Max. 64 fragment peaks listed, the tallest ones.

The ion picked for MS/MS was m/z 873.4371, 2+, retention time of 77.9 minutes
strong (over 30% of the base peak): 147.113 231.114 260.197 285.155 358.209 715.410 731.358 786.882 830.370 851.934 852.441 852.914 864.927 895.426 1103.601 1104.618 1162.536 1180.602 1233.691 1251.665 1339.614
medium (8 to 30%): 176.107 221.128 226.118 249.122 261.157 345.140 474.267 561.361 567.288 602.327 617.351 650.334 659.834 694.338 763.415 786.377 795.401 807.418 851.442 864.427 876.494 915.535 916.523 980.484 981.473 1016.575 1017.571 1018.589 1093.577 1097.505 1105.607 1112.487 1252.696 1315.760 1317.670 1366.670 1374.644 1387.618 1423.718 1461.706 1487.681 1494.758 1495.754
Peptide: (carb)-IQSGHSLEGC(cam)FQVIK
Estimated confidence: 99%
Formula: C75H120N22O24S
Calculated monoisotopic mass: 1744.8567 Da
Matched intensity: 30%
Bond coverage: 11 of 14
Source protein: Ubiquitin-like modifier-activating enzyme 6 (UBA6, A0AVT1)
Location: 673-687
Protein's organism: Homo sapiens
Neutral mass: 1744.860 Da
Residues the ladder does not order: S3-G4, G9-C10, F11-Q12
Fragment ions: {"147.113": "y1+", "260.197": "y2+", "851.442": "y7+", "980.484": "y8+", "1093.577": "y9+", "1180.602": "y10+", "1317.670": "y11+", "1461.706": "y13+", "731.358": "y13++", "795.401": "y14++", "285.155": "b2+", "895.426": "b8+", "1112.487": "b10+", "1387.618": "b12+", "650.334": "y11-H2O++", "786.377": "y14-H2O++", "786.882": "y14-NH3++", "864.427": "precursor-H2O++", "864.927": "precursor-NH3++"}

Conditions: Sample from Homo sapiens. Sample conditions: strain: NB4; material: cells; medium: RPMI-1640; method: label-free nanoLC-MS/MS, Q Exactive, Top10 HCD. The sample was digested using trypsin. Fragmentation method: HCD.